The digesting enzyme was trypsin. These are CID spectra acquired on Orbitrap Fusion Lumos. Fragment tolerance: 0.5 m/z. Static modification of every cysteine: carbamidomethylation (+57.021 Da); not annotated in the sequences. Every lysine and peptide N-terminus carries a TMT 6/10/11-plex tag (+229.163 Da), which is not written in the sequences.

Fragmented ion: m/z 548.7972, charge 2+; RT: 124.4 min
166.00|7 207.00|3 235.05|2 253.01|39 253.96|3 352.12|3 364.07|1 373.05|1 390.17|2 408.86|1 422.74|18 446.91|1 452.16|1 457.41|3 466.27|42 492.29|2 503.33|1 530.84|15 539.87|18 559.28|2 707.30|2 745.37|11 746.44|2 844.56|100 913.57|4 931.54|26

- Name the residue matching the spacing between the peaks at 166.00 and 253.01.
  With a residue mass of 87.03, serine (S) matches the gap of 87.01.

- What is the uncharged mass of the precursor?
  Applying (m/z − 1.00728) × 2 yields 1095.580 Da.

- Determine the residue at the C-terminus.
  Phenylalanine, i.e. F.

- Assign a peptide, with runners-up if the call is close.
  TIDWVSF
Estimated probability: 98%

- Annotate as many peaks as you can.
  166.00 = y1; 253.01 = y2; 352.12 = y3; 539.87 = parent-H2O^2; 559.28 = b3; 745.37 = b4; 746.44 = b4 isotope; 844.56 = b5; 913.57 = b6-H2O; 931.54 = b6

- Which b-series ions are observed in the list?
  b3, b4, b5 and b6.

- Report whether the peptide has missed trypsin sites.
  There are none.

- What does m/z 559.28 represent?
  What appears at m/z 559.28 is b3, namely the first 3 residues (TID), charge 1+.